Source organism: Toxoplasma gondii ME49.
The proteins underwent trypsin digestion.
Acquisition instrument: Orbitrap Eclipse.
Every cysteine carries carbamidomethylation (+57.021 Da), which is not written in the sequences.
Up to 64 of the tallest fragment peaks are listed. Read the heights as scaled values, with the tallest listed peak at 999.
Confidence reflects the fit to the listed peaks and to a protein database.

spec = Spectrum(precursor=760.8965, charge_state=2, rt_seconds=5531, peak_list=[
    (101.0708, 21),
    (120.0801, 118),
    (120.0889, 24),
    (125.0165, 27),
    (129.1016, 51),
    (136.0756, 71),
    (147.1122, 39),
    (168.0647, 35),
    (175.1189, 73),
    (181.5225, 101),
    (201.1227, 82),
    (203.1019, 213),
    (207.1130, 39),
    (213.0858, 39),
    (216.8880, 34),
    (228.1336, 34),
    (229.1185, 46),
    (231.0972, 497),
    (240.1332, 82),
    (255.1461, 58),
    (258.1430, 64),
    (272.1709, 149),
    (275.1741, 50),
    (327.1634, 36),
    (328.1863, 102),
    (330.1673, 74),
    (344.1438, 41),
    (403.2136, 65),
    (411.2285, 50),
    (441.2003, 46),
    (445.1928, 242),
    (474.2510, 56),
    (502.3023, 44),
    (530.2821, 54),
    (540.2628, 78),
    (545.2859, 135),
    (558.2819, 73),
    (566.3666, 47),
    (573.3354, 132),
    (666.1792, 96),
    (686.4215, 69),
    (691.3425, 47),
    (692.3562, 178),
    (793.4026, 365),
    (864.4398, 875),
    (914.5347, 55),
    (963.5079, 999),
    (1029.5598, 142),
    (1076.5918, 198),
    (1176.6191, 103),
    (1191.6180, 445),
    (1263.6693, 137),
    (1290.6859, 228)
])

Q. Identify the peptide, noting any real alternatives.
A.
1. TEVDIVATFAAMPR - 99%

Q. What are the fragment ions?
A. {"120.0801": "imm(F)", "175.1189": "y1", "201.1227": "internal EV-CO", "203.1019": "a2", "213.0858": "b2-H2O", "229.1185": "internal EV", "231.0972": "b2", "255.1461": "y2-NH3", "272.1709": "y2", "328.1863": "internal VDI", "330.1673": "b3", "344.1438": "internal EVD", "403.2136": "y3", "445.1928": "b4", "474.2510": "y4", "530.2821": "y10-NH3++", "540.2628": "b5-H2O", "545.2859": "y5", "558.2819": "b5", "692.3562": "y6", "793.4026": "y7", "864.4398": "y8", "963.5079": "y9", "1076.5918": "y10", "1191.6180": "y11", "1290.6859": "y12"}
Probable second peptide in the scan: GSLSFDDLIAQVQK [z=2] - y1 147.1122, b3 258.1430, y5 573.3354, y6 686.4215, y8 914.5347, y9 1029.5598, y10 1176.6191